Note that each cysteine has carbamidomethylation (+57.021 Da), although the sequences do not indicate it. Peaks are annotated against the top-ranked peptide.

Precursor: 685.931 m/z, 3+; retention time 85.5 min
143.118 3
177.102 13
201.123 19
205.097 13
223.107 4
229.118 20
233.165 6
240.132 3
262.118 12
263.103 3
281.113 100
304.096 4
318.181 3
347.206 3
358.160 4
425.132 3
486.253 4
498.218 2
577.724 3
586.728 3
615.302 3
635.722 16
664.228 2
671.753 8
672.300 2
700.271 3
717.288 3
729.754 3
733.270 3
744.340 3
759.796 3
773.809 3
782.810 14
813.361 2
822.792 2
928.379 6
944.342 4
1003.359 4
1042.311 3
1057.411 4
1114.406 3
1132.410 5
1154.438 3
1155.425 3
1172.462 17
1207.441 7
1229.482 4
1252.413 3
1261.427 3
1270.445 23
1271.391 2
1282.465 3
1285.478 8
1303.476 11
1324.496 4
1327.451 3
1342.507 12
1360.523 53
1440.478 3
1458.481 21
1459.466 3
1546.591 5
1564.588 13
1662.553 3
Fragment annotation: [(281.113, "y2"), (229.118, "b2"), (358.160, "b3"), (486.253, "b4"), (615.302, "b5"), (744.340, "b6"), (1155.425, "b9"), (1270.445, "b10"), (635.722, "b10 2+"), (1458.481, "b12"), (729.754, "b12 2+"), (263.103, "y2-H2O"), (813.361, "b7-H3PO4"), (928.379, "b8-H3PO4"), (1057.411, "b9-H3PO4"), (1172.462, "b10-H3PO4"), (1252.413, "b10-H2O"), (586.728, "b10-H3PO4 2+"), (1303.476, "b11-H3PO4"), (1360.523, "b12-H3PO4"), (1440.478, "b12-H2O"), (1564.588, "b14-H3PO4"), (782.810, "b14-H3PO4 2+"), (822.792, "b14-H2O 2+"), (201.123, "a2"), (177.102, "GF-CO internal"), (205.097, "GF internal"), (262.118, "GFG internal"), (304.096, "DMG internal"), (318.181, "FGL internal")]
Matches:
  VEEKEES(ph)DEDMGFGLFD (95%)
PTMs: phosphorylation on S7 | Calculated monoisotopic mass: 2054.7704 Da | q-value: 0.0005 | Neutral mass: 2054.771 Da | Residues the ladder does not order: V1-E2, S7-E9, M11-G12, F13-L15, F16-D17

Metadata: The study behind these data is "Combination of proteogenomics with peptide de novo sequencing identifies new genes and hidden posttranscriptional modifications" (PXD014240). The specimen is from Sordaria macrospora. Experimental condition: strain: R19027 (wild type); genotype: wild type; genome: PRJNA391581; material: mycelium; time: 7 days; medium: BMM liquid medium; method: trypsin digestion, pH 8. The protease used was trypsin.